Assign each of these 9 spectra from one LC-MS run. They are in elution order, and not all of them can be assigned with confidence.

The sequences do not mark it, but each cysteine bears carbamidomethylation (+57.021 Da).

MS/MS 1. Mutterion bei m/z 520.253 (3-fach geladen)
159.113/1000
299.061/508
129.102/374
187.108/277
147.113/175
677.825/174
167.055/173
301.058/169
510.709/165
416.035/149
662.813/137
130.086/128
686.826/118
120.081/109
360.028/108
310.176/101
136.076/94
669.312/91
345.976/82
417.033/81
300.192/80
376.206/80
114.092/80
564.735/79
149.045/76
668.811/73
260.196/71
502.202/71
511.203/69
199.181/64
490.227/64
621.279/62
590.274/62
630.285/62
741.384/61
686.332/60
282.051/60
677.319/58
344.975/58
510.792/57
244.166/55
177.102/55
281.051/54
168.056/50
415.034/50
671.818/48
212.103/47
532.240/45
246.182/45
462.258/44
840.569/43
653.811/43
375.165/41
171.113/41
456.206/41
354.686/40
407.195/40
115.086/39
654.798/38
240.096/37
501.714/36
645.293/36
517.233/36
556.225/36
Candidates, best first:
1. SVLIDRDQSPNYK with an aluminium ion in place of three protons (+23.958 Da); the site is not settled	low
Ions assigned:
159.113/1000 [a2]
299.061/508 [unknown]
129.102/374 [y1-H2O]
187.108/277 [b2]
147.113/175 [y1]
677.825/174 [y11-H2O 2+]
167.055/173 [unknown]
301.058/169 [unknown]
510.709/165 [unknown]
416.035/149 [unknown]
662.813/137 [unknown]
130.086/128 [y1-NH3]
686.826/118 [y11 2+]
120.081/109 [unknown]
360.028/108 [unknown]
310.176/101 [y2]
136.076/94 [Imm-Y]
669.312/91 [unknown]
345.976/82 [unknown]
417.033/81 [unknown]
300.192/80 [b3]
376.206/80 [unknown]
114.092/80 [unknown]
564.735/79 [y9-H2O 2+]
149.045/76 [unknown]
668.811/73 [unknown]
260.196/71 [unknown]
502.202/71 [unknown]
511.203/69 [unknown]
199.181/64 [unknown]
490.227/64 [unknown]
621.279/62 [y10-H2O 2+]
590.274/62 [unknown]
630.285/62 [y10 2+]
741.384/61 [unknown]
686.332/60 [unknown]
282.051/60 [unknown]
677.319/58 [unknown]
344.975/58 [unknown]
510.792/57 [unknown]
244.166/55 [unknown]
177.102/55 [unknown]
281.051/54 [unknown]
168.056/50 [unknown]
415.034/50 [unknown]
671.818/48 [unknown]
212.103/47 [unknown]
532.240/45 [unknown]
246.182/45 [unknown]
462.258/44 [unknown]
840.569/43 [unknown]
653.811/43 [unknown]
375.165/41 [internal PNY]
171.113/41 [unknown]
456.206/41 [unknown]
354.686/40 [b6 2+]
407.195/40 [y3-NH3]
115.086/39 [unknown]
654.798/38 [unknown]
240.096/37 [unknown]
501.714/36 [unknown]
645.293/36 [unknown]
517.233/36 [unknown]
556.225/36 [unknown]

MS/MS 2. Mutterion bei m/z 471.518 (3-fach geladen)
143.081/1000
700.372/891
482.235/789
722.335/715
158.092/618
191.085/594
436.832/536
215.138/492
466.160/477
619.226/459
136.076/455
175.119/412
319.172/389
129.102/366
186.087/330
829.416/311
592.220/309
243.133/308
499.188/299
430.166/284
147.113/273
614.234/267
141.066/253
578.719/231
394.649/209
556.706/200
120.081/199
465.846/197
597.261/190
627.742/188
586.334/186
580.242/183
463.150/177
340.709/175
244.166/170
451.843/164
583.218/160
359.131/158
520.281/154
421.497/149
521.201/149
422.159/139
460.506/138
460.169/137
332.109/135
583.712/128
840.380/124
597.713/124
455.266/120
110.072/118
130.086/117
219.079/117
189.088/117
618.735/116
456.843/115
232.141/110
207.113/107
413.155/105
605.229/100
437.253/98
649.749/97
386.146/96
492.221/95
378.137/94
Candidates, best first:
1. NAADYTAADYSGR, carrying a calcium ion in place of two protons (+37.947 Da) at an undetermined site	fairly high
Ions assigned:
143.081/1000 [unknown]
700.372/891 [unknown]
482.235/789 [y4]
722.335/715 [unknown]
158.092/618 [a2]
191.085/594 [unknown]
436.832/536 [unknown]
215.138/492 [unknown]
466.160/477 [unknown]
619.226/459 [unknown]
136.076/455 [Imm-Y]
175.119/412 [y1]
319.172/389 [y3]
129.102/366 [unknown]
186.087/330 [b2]
829.416/311 [unknown]
592.220/309 [unknown]
243.133/308 [unknown]
499.188/299 [unknown]
430.166/284 [unknown]
147.113/273 [unknown]
614.234/267 [y11 2+]
141.066/253 [unknown]
578.719/231 [y10 2+]
394.649/209 [unknown]
556.706/200 [unknown]
120.081/199 [unknown]
465.846/197 [parent-NH3 3+]
597.261/190 [y5]
627.742/188 [unknown]
586.334/186 [unknown]
580.242/183 [y5-NH3]
463.150/177 [unknown]
340.709/175 [unknown]
244.166/170 [unknown]
451.843/164 [unknown]
583.218/160 [unknown]
359.131/158 [unknown]
520.281/154 [unknown]
421.497/149 [unknown]
521.201/149 [unknown]
422.159/139 [unknown]
460.506/138 [unknown]
460.169/137 [unknown]
332.109/135 [unknown]
583.712/128 [unknown]
840.380/124 [y8]
597.713/124 [unknown]
455.266/120 [unknown]
110.072/118 [unknown]
130.086/117 [unknown]
219.079/117 [unknown]
189.088/117 [unknown]
618.735/116 [unknown]
456.843/115 [unknown]
232.141/110 [y2]
207.113/107 [unknown]
413.155/105 [unknown]
605.229/100 [y11-H2O 2+]
437.253/98 [unknown]
649.749/97 [y12 2+]
386.146/96 [y10 3+]
492.221/95 [unknown]
378.137/94 [unknown]

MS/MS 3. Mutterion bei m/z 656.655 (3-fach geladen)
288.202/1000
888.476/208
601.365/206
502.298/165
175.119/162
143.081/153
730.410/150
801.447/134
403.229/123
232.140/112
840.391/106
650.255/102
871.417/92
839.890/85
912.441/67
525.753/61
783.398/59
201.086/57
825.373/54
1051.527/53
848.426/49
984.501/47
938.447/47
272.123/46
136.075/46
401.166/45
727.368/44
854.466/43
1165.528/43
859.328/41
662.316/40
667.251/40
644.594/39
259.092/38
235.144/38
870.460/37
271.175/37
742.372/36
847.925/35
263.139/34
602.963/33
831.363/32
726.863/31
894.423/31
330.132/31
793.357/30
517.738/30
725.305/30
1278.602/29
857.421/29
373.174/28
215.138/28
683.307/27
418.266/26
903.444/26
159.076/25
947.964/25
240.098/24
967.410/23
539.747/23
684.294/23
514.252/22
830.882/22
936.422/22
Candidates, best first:
1. AAEELEKDGISAEVVDLR, carrying an aluminium ion in place of three protons (+23.958 Da) at an undetermined site	fairly high
Ions assigned:
288.202/1000 [y2]
888.476/208 [y8]
601.365/206 [y5]
502.298/165 [y4]
175.119/162 [y1]
143.081/153 [b2]
730.410/150 [y6]
801.447/134 [y7]
403.229/123 [y3]
232.140/112 [unknown]
840.391/106 [unknown]
650.255/102 [unknown]
871.417/92 [unknown]
839.890/85 [unknown]
912.441/67 [unknown]
525.753/61 [unknown]
783.398/59 [unknown]
201.086/57 [internal AE]
825.373/54 [unknown]
1051.527/53 [unknown]
848.426/49 [unknown]
984.501/47 [unknown]
938.447/47 [unknown]
272.123/46 [b3]
136.075/46 [unknown]
401.166/45 [b4]
727.368/44 [unknown]
854.466/43 [unknown]
1165.528/43 [unknown]
859.328/41 [unknown]
662.316/40 [unknown]
667.251/40 [b6]
644.594/39 [unknown]
259.092/38 [internal EE]
235.144/38 [unknown]
870.460/37 [y8-H2O]
271.175/37 [y2-NH3]
742.372/36 [unknown]
847.925/35 [unknown]
263.139/34 [unknown]
602.963/33 [unknown]
831.363/32 [unknown]
726.863/31 [unknown]
894.423/31 [unknown]
330.132/31 [internal AEE]
793.357/30 [unknown]
517.738/30 [unknown]
725.305/30 [unknown]
1278.602/29 [unknown]
857.421/29 [unknown]
373.174/28 [a4]
215.138/28 [unknown]
683.307/27 [unknown]
418.266/26 [unknown]
903.444/26 [unknown]
159.076/25 [internal SA]
947.964/25 [unknown]
240.098/24 [unknown]
967.410/23 [unknown]
539.747/23 [unknown]
684.294/23 [b13 2+]
514.252/22 [b5]
830.882/22 [unknown]
936.422/22 [unknown]

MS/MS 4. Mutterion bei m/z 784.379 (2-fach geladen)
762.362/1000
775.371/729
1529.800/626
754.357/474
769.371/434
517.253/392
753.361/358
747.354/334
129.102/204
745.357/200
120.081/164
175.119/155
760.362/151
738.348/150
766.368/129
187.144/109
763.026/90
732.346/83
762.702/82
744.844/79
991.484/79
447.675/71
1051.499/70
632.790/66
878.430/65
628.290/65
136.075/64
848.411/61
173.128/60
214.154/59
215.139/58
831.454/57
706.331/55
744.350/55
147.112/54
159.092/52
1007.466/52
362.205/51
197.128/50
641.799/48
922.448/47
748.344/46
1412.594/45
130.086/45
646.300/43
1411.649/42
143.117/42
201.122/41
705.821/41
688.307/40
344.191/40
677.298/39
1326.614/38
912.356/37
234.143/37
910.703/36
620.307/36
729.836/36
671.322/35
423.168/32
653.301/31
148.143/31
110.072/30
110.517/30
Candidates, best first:
1. TIASALVEVEPGGMR with a calcium ion in place of two protons (+37.947 Da); the site is not settled	fairly high
Ions assigned:
762.362/1000 [unknown]
775.371/729 [parent-H2O 2+]
1529.800/626 [unknown]
754.357/474 [unknown]
769.371/434 [unknown]
517.253/392 [y5]
753.361/358 [unknown]
747.354/334 [unknown]
129.102/204 [unknown]
745.357/200 [y7]
120.081/164 [unknown]
175.119/155 [y1]
760.362/151 [unknown]
738.348/150 [unknown]
766.368/129 [unknown]
187.144/109 [a2]
763.026/90 [unknown]
732.346/83 [unknown]
762.702/82 [unknown]
744.844/79 [unknown]
991.484/79 [unknown]
447.675/71 [y8-H2O 2+]
1051.499/70 [b10]
632.790/66 [y12-H2O 2+]
878.430/65 [unknown]
628.290/65 [y6-H2O]
136.075/64 [unknown]
848.411/61 [unknown]
173.128/60 [unknown]
214.154/59 [unknown]
215.139/58 [b2]
831.454/57 [unknown]
706.331/55 [unknown]
744.350/55 [unknown]
147.112/54 [unknown]
159.092/52 [unknown]
1007.466/52 [unknown]
362.205/51 [unknown]
197.128/50 [b2-H2O]
641.799/48 [y12 2+]
922.448/47 [b9]
748.344/46 [unknown]
1412.594/45 [unknown]
130.086/45 [unknown]
646.300/43 [y6]
1411.649/42 [unknown]
143.117/42 [unknown]
201.122/41 [unknown]
705.821/41 [unknown]
688.307/40 [unknown]
344.191/40 [unknown]
677.298/39 [y13 2+]
1326.614/38 [unknown]
912.356/37 [y8]
234.143/37 [unknown]
910.703/36 [unknown]
620.307/36 [unknown]
729.836/36 [unknown]
671.322/35 [unknown]
423.168/32 [unknown]
653.301/31 [unknown]
148.143/31 [unknown]
110.072/30 [unknown]
110.517/30 [unknown]

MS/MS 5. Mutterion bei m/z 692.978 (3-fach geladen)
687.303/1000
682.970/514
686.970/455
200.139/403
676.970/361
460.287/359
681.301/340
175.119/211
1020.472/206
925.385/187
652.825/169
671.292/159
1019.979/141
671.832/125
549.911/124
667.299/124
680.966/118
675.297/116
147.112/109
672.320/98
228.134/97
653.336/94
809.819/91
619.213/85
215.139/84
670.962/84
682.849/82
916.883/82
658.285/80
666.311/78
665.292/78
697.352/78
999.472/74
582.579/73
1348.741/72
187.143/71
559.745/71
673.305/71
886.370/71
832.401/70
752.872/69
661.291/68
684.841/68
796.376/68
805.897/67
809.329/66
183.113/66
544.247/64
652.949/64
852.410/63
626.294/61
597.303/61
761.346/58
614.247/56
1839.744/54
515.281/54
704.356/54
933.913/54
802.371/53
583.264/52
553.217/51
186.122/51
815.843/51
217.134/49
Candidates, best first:
1. NISDSEAEVSRFEDAITR with a potassium ion in place of a proton (+37.956 Da) (unlocalised)	very low
Ions assigned:
687.303/1000 [b12 2+]
682.970/514 [unknown]
686.970/455 [parent-H2O 3+]
200.139/403 [a2]
676.970/361 [unknown]
460.287/359 [y4]
681.301/340 [unknown]
175.119/211 [y1]
1020.472/206 [unknown]
925.385/187 [y16 2+]
652.825/169 [y11-H2O 2+]
671.292/159 [unknown]
1019.979/141 [unknown]
671.832/125 [unknown]
549.911/124 [unknown]
667.299/124 [unknown]
680.966/118 [unknown]
675.297/116 [unknown]
147.112/109 [unknown]
672.320/98 [unknown]
228.134/97 [b2]
653.336/94 [y11-NH3 2+]
809.819/91 [unknown]
619.213/85 [unknown]
215.139/84 [internal IT]
670.962/84 [unknown]
682.849/82 [unknown]
916.883/82 [y16-NH3 2+]
658.285/80 [unknown]
666.311/78 [unknown]
665.292/78 [unknown]
697.352/78 [y12 2+]
999.472/74 [unknown]
582.579/73 [unknown]
1348.741/72 [unknown]
187.143/71 [internal IT-CO]
559.745/71 [unknown]
673.305/71 [unknown]
886.370/71 [unknown]
832.401/70 [unknown]
752.872/69 [y13-H2O 2+]
661.291/68 [unknown]
684.841/68 [unknown]
796.376/68 [y14-H2O 2+]
805.897/67 [unknown]
809.329/66 [b14 2+]
183.113/66 [unknown]
544.247/64 [unknown]
652.949/64 [unknown]
852.410/63 [unknown]
626.294/61 [unknown]
597.303/61 [unknown]
761.346/58 [unknown]
614.247/56 [unknown]
1839.744/54 [unknown]
515.281/54 [unknown]
704.356/54 [y6]
933.913/54 [unknown]
802.371/53 [unknown]
583.264/52 [unknown]
553.217/51 [unknown]
186.122/51 [y3-H2O 2+]
815.843/51 [unknown]
217.134/49 [unknown]

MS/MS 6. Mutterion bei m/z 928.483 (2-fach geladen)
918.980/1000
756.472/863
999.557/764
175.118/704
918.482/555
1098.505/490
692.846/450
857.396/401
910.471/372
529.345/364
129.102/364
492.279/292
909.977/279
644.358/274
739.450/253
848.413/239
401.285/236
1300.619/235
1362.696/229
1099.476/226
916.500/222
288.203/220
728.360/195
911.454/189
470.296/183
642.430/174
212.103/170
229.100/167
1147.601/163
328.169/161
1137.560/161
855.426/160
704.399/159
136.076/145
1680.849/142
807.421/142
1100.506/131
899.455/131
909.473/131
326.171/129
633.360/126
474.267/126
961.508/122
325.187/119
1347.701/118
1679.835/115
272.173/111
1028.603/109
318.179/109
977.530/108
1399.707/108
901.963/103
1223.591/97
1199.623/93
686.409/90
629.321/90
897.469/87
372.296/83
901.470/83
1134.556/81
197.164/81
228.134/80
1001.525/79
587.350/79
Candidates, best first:
1. KLLDYAEAGDNIGALLR plus an aluminium ion in place of three protons (+23.958 Da), site not determined	fairly high
Ions assigned:
918.980/1000 [unknown]
756.472/863 [y7]
999.557/764 [unknown]
175.118/704 [y1]
918.482/555 [unknown]
1098.505/490 [unknown]
692.846/450 [unknown]
857.396/401 [unknown]
910.471/372 [unknown]
529.345/364 [y5]
129.102/364 [unknown]
492.279/292 [unknown]
909.977/279 [unknown]
644.358/274 [unknown]
739.450/253 [y7-NH3]
848.413/239 [unknown]
401.285/236 [y3]
1300.619/235 [unknown]
1362.696/229 [unknown]
1099.476/226 [unknown]
916.500/222 [unknown]
288.203/220 [y2]
728.360/195 [unknown]
911.454/189 [unknown]
470.296/183 [b4]
642.430/174 [y6]
212.103/170 [unknown]
229.100/167 [unknown]
1147.601/163 [unknown]
328.169/161 [unknown]
1137.560/161 [unknown]
855.426/160 [y16-H2O 2+]
704.399/159 [b6]
136.076/145 [Imm-Y]
1680.849/142 [unknown]
807.421/142 [unknown]
1100.506/131 [unknown]
899.455/131 [unknown]
909.473/131 [unknown]
326.171/129 [unknown]
633.360/126 [b5]
474.267/126 [unknown]
961.508/122 [b9]
325.187/119 [unknown]
1347.701/118 [unknown]
1679.835/115 [unknown]
272.173/111 [unknown]
1028.603/109 [unknown]
318.179/109 [unknown]
977.530/108 [unknown]
1399.707/108 [unknown]
901.963/103 [unknown]
1223.591/97 [y12]
1199.623/93 [unknown]
686.409/90 [unknown]
629.321/90 [unknown]
897.469/87 [unknown]
372.296/83 [unknown]
901.470/83 [unknown]
1134.556/81 [y11-H2O]
197.164/81 [unknown]
228.134/80 [unknown]
1001.525/79 [unknown]
587.350/79 [unknown]

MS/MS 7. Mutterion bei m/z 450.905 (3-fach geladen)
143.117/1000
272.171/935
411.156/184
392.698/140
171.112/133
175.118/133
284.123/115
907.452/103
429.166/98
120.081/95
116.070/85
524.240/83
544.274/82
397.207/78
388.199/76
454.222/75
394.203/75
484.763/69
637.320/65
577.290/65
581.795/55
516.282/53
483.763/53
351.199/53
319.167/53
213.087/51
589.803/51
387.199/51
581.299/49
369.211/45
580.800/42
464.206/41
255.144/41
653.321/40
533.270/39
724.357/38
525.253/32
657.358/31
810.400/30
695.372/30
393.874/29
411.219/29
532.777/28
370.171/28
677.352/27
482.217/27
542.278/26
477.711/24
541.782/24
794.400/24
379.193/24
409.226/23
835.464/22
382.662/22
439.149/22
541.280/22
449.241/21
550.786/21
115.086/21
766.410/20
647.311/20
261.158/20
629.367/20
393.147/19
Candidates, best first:
1. GLPDALFIIDPR with an aluminium ion in place of three protons (+23.958 Da); the site is not settled	fairly high
Ions assigned:
143.117/1000 [a2]
272.171/935 [y2]
411.156/184 [y3]
392.698/140 [y6 2+]
171.112/133 [b2]
175.118/133 [y1]
284.123/115 [internal PDA]
907.452/103 [unknown]
429.166/98 [unknown]
120.081/95 [Imm-F]
116.070/85 [unknown]
524.240/83 [y4]
544.274/82 [internal PDALF]
397.207/78 [internal LPDA]
388.199/76 [unknown]
454.222/75 [b5]
394.203/75 [y10 3+]
484.763/69 [y8 2+]
637.320/65 [y5]
577.290/65 [unknown]
581.795/55 [y10-H2O 2+]
516.282/53 [unknown]
483.763/53 [unknown]
351.199/53 [unknown]
319.167/53 [y5 2+]
213.087/51 [internal PD]
589.803/51 [unknown]
387.199/51 [unknown]
581.299/49 [unknown]
369.211/45 [unknown]
580.800/42 [unknown]
464.206/41 [unknown]
255.144/41 [y2-NH3]
653.321/40 [unknown]
533.270/39 [y9-H2O 2+]
724.357/38 [unknown]
525.253/32 [unknown]
657.358/31 [internal PDALFI]
810.400/30 [unknown]
695.372/30 [unknown]
393.874/29 [unknown]
411.219/29 [unknown]
532.777/28 [unknown]
370.171/28 [unknown]
677.352/27 [unknown]
482.217/27 [unknown]
542.278/26 [y9 2+]
477.711/24 [unknown]
541.782/24 [unknown]
794.400/24 [unknown]
379.193/24 [unknown]
409.226/23 [unknown]
835.464/22 [unknown]
382.662/22 [unknown]
439.149/22 [unknown]
541.280/22 [unknown]
449.241/21 [y7 2+]
550.786/21 [unknown]
115.086/21 [unknown]
766.410/20 [unknown]
647.311/20 [unknown]
261.158/20 [internal LF]
629.367/20 [unknown]
393.147/19 [y3-H2O]

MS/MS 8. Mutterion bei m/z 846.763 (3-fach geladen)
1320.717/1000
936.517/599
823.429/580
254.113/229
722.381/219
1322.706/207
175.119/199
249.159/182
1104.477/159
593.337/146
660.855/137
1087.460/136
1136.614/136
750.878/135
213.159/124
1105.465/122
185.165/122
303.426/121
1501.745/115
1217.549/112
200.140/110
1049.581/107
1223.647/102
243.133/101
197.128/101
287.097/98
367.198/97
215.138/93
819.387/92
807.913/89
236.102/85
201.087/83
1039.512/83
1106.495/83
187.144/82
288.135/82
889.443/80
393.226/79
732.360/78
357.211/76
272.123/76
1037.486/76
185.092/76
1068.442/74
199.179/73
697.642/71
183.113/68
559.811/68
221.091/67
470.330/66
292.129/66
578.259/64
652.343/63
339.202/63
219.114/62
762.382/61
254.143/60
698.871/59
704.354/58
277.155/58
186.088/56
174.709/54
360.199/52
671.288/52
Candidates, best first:
1. WTSMQAIDNGIPSSIITESLFAR with an M+1 precursor	high
Cleavages seen: 12 of 22
Ions assigned:
1320.717/1000 [y12]
936.517/599 [y8]
823.429/580 [y7]
254.113/229 [internal PSS-H2O]
722.381/219 [y6]
1322.706/207 [unknown]
175.119/199 [y1]
249.159/182 [unknown]
1104.477/159 [b10]
593.337/146 [y5]
660.855/137 [y12 2+]
1087.460/136 [b10-NH3]
1136.614/136 [y10]
750.878/135 [unknown]
213.159/124 [unknown]
1105.465/122 [unknown]
185.165/122 [unknown]
303.426/121 [unknown]
1501.745/115 [unknown]
1217.549/112 [b11]
200.140/110 [unknown]
1049.581/107 [y9]
1223.647/102 [y11]
243.133/101 [unknown]
197.128/101 [internal IT-H2O]
287.097/98 [internal DNG]
367.198/97 [unknown]
215.138/93 [internal IT]
819.387/92 [unknown]
807.913/89 [unknown]
236.102/85 [unknown]
201.087/83 [unknown]
1039.512/83 [unknown]
1106.495/83 [unknown]
187.144/82 [internal IT-CO]
288.135/82 [b2]
889.443/80 [unknown]
393.226/79 [y3]
732.360/78 [unknown]
357.211/76 [unknown]
272.123/76 [internal PSS]
1037.486/76 [unknown]
185.092/76 [internal PS]
1068.442/74 [unknown]
199.179/73 [unknown]
697.642/71 [unknown]
183.113/68 [unknown]
559.811/68 [y10-H2O 2+]
221.091/67 [unknown]
470.330/66 [unknown]
292.129/66 [unknown]
578.259/64 [unknown]
652.343/63 [y12-NH3 2+]
339.202/63 [unknown]
219.114/62 [internal FA]
762.382/61 [unknown]
254.143/60 [unknown]
698.871/59 [unknown]
704.354/58 [unknown]
277.155/58 [unknown]
186.088/56 [unknown]
174.709/54 [unknown]
360.199/52 [unknown]
671.288/52 [unknown]

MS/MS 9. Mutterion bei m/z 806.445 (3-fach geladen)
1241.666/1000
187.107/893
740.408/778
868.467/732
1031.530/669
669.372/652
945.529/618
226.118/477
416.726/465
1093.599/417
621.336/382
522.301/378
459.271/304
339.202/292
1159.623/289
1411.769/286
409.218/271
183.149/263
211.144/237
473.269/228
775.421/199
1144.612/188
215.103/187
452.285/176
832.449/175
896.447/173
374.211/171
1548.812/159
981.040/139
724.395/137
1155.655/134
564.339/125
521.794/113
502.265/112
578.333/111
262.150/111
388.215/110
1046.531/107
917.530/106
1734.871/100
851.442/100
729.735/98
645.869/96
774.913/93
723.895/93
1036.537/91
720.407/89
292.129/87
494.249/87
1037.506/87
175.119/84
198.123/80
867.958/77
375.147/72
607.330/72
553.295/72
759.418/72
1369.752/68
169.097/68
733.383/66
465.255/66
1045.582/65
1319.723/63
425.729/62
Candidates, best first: unidentified

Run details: In terms of species, the sample is from Bacillus atrophaeus ATCC 9372. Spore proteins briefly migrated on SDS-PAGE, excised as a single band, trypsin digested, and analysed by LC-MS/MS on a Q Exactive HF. Sample details: strain: ATCC 9372; material: spores; extract: SDS-PAGE single band, trypsin digest. Enzymatic digestion was performed using trypsin. The spectra were recorded on Q Exactive HF.